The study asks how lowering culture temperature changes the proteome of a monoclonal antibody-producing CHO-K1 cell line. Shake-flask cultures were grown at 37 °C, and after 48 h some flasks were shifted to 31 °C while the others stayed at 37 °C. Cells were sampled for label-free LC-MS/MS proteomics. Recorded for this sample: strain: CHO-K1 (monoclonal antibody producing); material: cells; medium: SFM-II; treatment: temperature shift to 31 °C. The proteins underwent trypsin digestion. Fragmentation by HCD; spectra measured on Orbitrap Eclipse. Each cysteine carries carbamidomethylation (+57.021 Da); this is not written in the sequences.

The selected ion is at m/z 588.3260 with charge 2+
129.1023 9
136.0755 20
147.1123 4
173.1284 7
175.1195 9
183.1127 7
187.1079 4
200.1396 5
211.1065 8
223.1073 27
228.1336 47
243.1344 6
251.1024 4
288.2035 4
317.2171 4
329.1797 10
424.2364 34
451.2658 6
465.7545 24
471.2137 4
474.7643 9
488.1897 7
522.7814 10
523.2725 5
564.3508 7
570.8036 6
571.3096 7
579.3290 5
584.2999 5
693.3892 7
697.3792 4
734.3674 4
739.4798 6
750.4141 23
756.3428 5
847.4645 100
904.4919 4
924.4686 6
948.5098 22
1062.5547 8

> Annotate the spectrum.
y1 at 175.1195, y2 at 288.2035, y3 at 451.2658, y4 at 564.3508, y5 at 693.3892, y6 at 750.4141, y7 at 847.4645, y7++ at 424.2364, y8 at 948.5098, y8++ at 474.7643, y9 at 1062.5547, b2 at 228.1336, b3 at 329.1797, y8-H2O++ at 465.7545, y9-H2O++ at 522.7814, y9-NH3++ at 523.2725, b2-NH3 at 211.1065, a2 at 200.1396, prec-H2O++ at 579.3290, internal EL at 243.1344, imm. Y at 136.0755

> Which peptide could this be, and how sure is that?
LNTPGELYIR
Confidence: 0.99

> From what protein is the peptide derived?
Medium-chain acyl-CoA ligase ACSF2, mitochondrial (Acsf2, G3HBE7), residues 455 to 464; number of other genes with the same peptide: 1.

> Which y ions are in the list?
y1, y2, y3, y4, y5, y6, y7, y8 and y9.